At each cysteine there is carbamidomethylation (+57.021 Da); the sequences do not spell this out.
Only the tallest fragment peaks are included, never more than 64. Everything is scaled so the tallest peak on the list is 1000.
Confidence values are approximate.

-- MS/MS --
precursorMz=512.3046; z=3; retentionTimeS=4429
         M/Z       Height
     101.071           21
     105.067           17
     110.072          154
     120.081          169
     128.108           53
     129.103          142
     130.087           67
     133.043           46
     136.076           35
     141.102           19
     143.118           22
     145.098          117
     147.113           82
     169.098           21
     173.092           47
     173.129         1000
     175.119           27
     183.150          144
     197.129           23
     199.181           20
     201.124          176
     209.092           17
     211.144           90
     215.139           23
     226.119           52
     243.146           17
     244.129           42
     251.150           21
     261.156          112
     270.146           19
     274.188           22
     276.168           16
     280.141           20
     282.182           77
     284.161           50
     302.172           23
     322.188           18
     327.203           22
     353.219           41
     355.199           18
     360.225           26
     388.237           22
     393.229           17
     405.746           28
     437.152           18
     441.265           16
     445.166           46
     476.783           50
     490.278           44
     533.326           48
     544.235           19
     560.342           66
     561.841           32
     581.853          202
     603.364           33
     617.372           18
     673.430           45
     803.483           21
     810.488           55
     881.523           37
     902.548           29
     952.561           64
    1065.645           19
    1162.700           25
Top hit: SITAPLAAHISLVNK [confident, 99%]
Chemical formula: C69H119N19O20
Calculated monoisotopic mass: 1533.8879 Da
Precursor mass error: +2.7 ppm
Share of listed intensity explained: 82%
Cleavages seen: 12 of 14
From protein: Gamma-tubulin complex component 6 (TUBGCP6, Q96RT7)
Taxon: Homo sapiens
Order not shown by the fragments: S1-I2, S11-L12
Ion assignments:
mz,ion
110.072,imm(H)
129.103,y1-H2O
130.087,y1-NH3
141.102,int(AP-CO)
145.098,int(TA-CO)
147.113,y1
169.098,int(AP)
173.092,int(TA)
173.129,a2
183.150,int(PL-CO)
197.129,int(IT-H2O)
201.124,b2
211.144,int(PL)
215.139,int(IT)
243.146,y2-H2O
244.129,y2-NH3
251.150,int(HI)
261.156,y2
270.146,int(TAP)
280.141,int(AAH)
282.182,int(APL)
284.161,b3-H2O
302.172,b3
322.188,int(AHI)
327.203,int(LVN)
353.219,int(APLA)
355.199,b4-H2O
360.225,y3
405.746,y7++
441.265,y8++
476.783,y9++
490.278,int(PLAAH)
533.326,y10++
560.342,y5
581.853,y11++
603.364,int(PLAAHI)
617.372,y12++
673.430,y6
810.488,y7
881.523,y8
952.561,y9
1065.645,y10
1162.700,y11

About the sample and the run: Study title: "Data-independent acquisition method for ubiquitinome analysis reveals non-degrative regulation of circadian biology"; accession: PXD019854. The material is from Homo sapiens. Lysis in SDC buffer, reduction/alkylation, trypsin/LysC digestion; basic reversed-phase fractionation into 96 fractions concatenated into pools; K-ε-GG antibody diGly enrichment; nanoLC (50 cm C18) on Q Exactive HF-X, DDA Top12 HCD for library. Proteolysis was carried out with trypsin. Fragmented by HCD.